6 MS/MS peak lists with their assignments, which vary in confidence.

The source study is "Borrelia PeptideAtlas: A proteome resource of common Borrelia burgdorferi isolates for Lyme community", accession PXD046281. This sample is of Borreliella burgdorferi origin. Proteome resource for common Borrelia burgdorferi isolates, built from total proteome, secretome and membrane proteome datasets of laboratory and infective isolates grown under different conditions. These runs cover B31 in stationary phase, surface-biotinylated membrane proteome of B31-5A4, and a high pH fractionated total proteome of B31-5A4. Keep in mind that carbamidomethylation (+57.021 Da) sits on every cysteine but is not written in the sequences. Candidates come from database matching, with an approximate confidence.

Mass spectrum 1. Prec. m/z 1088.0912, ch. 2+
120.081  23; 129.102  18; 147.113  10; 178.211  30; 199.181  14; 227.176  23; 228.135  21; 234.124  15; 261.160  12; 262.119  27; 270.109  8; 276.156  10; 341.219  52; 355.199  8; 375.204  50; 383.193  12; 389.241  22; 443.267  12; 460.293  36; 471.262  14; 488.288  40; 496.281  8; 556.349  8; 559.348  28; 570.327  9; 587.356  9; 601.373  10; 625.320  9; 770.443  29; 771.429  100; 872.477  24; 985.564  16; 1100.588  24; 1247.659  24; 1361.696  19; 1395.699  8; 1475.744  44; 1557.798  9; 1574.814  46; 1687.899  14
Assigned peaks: imm. F at 120.08; y1-H2O at 129.10; y1 at 147.11; a2 at 199.18; b2 at 227.18; internal LN at 228.14; internal NF-CO at 234.12; internal FI at 261.16; internal NF at 262.12; internal PN[Deamidated]G at 270.11; y2 at 276.16; b3 at 341.22; internal LNF at 375.20; internal PN[Deamidated]GI at 383.19; y3 at 389.24; a4 at 460.29; b4-NH3 at 471.26; b4 at 488.29; internal PN[Deamidated]GII at 496.28; y5 at 559.35; b5 at 601.37; internal PN[Deamidated]GIIE at 625.32; y7 at 771.43; y8 at 872.48; y9 at 985.56; y10 at 1100.59; y11 at 1247.66; y12 at 1361.70; y13 at 1475.74; y14-NH3 at 1557.80; y14 at 1574.81; y15 at 1687.90
Best hit: ILNFIVNNFDLTPN[Deamidated]GIIEK
Conf.: 0.99

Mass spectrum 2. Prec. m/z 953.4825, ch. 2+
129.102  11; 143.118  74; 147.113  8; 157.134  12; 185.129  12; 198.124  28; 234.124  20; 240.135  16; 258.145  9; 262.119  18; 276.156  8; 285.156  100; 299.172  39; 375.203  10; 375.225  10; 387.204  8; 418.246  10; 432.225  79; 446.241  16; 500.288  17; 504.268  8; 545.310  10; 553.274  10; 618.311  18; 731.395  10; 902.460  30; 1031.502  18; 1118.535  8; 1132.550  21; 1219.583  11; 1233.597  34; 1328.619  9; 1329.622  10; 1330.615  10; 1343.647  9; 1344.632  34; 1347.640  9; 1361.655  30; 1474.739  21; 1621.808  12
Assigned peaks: -
Best hit: unidentified

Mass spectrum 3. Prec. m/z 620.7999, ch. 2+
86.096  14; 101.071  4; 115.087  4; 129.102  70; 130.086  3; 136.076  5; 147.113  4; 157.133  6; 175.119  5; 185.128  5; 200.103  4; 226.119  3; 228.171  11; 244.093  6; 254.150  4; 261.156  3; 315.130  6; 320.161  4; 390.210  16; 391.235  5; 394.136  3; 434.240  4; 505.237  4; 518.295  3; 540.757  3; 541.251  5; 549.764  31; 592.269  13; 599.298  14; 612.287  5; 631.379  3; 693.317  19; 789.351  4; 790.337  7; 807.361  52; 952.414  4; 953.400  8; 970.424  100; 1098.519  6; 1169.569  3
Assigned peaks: imm. Q at 101.07; imm. Y at 136.08; y1 at 175.12; y3 at 390.21; y4 at 505.24; y9-H2O^2 at 540.76; y9-NH3^2 at 541.25; y9^2 at 549.76; y5 at 592.27; y6 at 693.32; y7-H2O at 789.35; y7-NH3 at 790.34; y7 at 807.36; y8-H2O at 952.41; y8-NH3 at 953.40; y8 at 970.42; y9 at 1098.52
Best hit: [Acetyl]-VKYNTSDSQR with an M+1 precursor
Conf.: 0.90

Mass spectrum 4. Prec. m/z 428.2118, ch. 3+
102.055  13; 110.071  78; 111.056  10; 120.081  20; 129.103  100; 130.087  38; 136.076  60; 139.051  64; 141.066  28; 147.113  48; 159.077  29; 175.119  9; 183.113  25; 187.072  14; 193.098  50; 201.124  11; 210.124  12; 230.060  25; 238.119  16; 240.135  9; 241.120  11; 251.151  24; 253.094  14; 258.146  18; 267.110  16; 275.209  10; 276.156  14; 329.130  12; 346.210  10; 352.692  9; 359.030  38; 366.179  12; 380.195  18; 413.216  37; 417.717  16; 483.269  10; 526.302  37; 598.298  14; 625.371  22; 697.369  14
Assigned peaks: imm. H at 110.07; y1-H2O at 129.10; y1-NH3 at 130.09; imm. Y at 136.08; y1 at 147.11; a2 at 193.10; y2-NH3 at 201.12; y3-NH3 at 258.15; y4 at 346.21; internal LDH at 366.18; y8^2 at 417.72; y5 at 483.27; y6 at 598.30; y7 at 697.37
Best hit: GYLDHVN[Deamidated]HAGAK
Conf.: 0.99

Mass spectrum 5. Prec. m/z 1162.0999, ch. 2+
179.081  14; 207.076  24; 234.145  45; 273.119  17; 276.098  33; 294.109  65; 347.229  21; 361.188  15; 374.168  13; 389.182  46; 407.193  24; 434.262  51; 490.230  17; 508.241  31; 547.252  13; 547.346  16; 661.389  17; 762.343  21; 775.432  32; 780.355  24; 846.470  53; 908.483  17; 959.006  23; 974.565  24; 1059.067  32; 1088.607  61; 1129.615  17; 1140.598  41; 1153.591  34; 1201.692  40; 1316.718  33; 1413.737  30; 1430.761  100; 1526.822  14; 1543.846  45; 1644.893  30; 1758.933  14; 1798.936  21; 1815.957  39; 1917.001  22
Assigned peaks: y2 at 234.15; internal TGN at 273.12; y3 at 347.23; internal TGNT at 374.17; y4 at 434.26; y5 at 547.35; y6 at 661.39; y7 at 775.43; y8 at 846.47; y17^2 at 908.48; y18^2 at 959.01; y9 at 974.57; y20^2 at 1059.07; y10 at 1088.61; y11 at 1201.69; y12 at 1316.72; y13-NH3 at 1413.74; y13 at 1430.76; y14-NH3 at 1526.82; y14 at 1543.85; y15 at 1644.89; y16 at 1758.93; y17-NH3 at 1798.94; y17 at 1815.96; y18 at 1917.00
Best hit: [Acetyl]-YSLTGNTINDINKANNLSLSK with an M+1 precursor
Conf.: 0.99

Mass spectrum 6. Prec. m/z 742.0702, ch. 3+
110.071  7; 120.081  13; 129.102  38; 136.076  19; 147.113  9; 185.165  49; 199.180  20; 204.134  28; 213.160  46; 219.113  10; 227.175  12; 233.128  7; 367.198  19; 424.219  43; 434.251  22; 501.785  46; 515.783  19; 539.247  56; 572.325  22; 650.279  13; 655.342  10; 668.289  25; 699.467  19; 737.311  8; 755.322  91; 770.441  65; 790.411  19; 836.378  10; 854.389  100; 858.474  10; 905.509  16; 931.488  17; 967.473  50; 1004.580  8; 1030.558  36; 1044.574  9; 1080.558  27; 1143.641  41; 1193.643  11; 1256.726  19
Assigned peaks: y1-H2O at 129.10; imm. Y at 136.08; y1 at 147.11; a2 at 185.17; internal LL-CO at 199.18; y2 at 204.13; b2 at 213.16; internal LL at 227.18; y3 at 367.20; y4 at 424.22; b8^2 at 434.25; b9^2 at 515.78; y5 at 539.25; b10^2 at 572.33; y6-H2O at 650.28; y6 at 668.29; y7-H2O at 737.31; y7 at 755.32; b7 at 770.44; y8-H2O at 836.38; y8 at 854.39; y9 at 967.47; b9 at 1030.56; y10 at 1080.56; b10 at 1143.64; y11 at 1193.64; b11 at 1256.73
Best hit: VLSVKENPYLLIVSEN[Deamidated]GYGK with an M+1 precursor
Conf.: 0.99